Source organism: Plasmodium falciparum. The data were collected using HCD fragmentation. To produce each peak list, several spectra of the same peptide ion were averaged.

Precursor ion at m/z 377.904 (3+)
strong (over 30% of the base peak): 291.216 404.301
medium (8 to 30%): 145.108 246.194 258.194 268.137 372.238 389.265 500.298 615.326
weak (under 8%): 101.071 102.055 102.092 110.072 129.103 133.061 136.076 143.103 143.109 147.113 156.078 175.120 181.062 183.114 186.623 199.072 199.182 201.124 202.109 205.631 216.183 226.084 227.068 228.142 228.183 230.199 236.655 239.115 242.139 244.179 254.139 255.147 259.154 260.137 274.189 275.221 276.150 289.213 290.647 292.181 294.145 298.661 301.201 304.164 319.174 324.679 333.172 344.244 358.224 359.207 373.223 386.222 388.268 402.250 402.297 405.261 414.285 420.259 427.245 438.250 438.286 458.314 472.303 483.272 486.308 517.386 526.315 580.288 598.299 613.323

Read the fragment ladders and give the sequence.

Precursor m/z 377.904, charge 3+, neutral mass 1130.690 Da.

Reading the y ions from the C-terminus, with water plus a proton (19.018) as the start:
y1 291.216: +272.198 = K(+144.10)
y2 404.301: +113.085 = L/I
y3 517.386: +113.085 = L/I
Remaining mass between the last y ion and MH+: 614.31 = unidentified residues

b series (read from the N-terminus; start 1.007, a proton):
b1 258.194: +257.187 = L/I with the terminal +144.10
b2 372.238: +114.044 = N
b3 500.298: +128.060 = Q
b4 615.326: +115.028 = D
Spacing between the final b ion and MH+ minus water: 498.36 = unidentified residues

Match = (itraq4)-LNQDLLK(itraq4), mass (calc.) = 1130.690 Da. Caveat: nothing in these steps tells L from I.

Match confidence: confident, 99%
Marked peaks: 101.071 immonium Q, 145.108 tag ion, 230.199 a1, 258.194 b1, 274.189 y1-NH3, 291.216 y1, 292.181 y6(3+), 344.244 a2, 372.238 b2, 404.301 y2, 472.303 a3, 483.272 b3-NH3, 500.298 b3, 517.386 y3, 598.299 b4-NH3, 615.326 b4